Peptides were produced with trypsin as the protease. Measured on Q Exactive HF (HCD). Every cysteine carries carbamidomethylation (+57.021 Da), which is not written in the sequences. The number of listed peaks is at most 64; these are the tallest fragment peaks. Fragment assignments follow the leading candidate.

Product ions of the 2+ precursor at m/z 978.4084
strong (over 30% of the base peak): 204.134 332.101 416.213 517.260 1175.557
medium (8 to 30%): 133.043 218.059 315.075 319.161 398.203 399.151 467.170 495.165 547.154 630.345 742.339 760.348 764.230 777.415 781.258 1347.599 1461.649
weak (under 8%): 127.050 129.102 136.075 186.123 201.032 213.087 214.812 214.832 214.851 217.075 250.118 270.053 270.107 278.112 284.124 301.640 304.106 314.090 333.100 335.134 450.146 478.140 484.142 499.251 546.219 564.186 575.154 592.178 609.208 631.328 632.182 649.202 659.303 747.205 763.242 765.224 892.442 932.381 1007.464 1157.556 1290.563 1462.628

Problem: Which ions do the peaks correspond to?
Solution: y2 = 204.134; y3 = 319.161; y4 = 416.213; y5 = 517.260; y6 = 630.345; y7 = 777.415; y8 = 892.442; y9 = 1007.464; y11 = 1175.557; y13 = 1347.599; y14 = 1461.649; b2 = 218.059; b3 = 332.101; b4 = 495.165; b5 = 609.208; b7 = 781.258; y1-H2O = 129.102; y2-H2O = 186.123; y4-H2O = 398.203; y5-H2O = 499.251; y11-H2O = 1157.556; b3-H2O = 314.090; b3-NH3 = 315.075; b4-NH3 = 478.140; b5-NH3 = 592.178; b6-NH3 = 649.202; b7-H2O = 763.242; b7-NH3 = 764.230; a1 = 133.043; a3 = 304.106; a4 = 467.170; int. DP = 213.087; int. NY-CO = 250.118; int. GDP = 270.107; int. NY = 278.112; int. DPA = 284.124; int. GNY = 335.134; int. DPAD = 399.151; int. PADDF = 546.219; int. PADDFL = 659.303; imm. Y = 136.075

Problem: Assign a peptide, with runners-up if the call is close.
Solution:
  CGNYNGDPADDFLTPDGK - 99%